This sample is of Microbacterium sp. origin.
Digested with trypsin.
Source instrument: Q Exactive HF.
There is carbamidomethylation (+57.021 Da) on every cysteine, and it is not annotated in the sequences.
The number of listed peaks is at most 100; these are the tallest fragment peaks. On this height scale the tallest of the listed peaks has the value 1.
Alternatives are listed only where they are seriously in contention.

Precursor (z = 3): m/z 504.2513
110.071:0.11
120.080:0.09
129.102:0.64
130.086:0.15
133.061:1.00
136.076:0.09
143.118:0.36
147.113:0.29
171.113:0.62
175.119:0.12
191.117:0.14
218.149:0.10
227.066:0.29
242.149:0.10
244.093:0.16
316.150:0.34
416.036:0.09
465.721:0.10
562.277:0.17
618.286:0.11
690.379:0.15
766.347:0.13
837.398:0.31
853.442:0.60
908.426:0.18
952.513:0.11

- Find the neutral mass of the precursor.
  Using (m/z − 1.00728) × 3, the mass is 1509.732 Da.

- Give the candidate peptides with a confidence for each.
  DQSDLVYKNETAK (prob. 99%)

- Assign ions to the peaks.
  y_1: 147.113
y_2: 218.149
y_6: 690.379
y_7: 853.442
y_8: 952.513
b_2: 244.093
y_1-H2O: 129.102
y_1-NH3: 130.086
b_2-NH3: 227.066
int. SDL: 316.150
imm Y: 136.076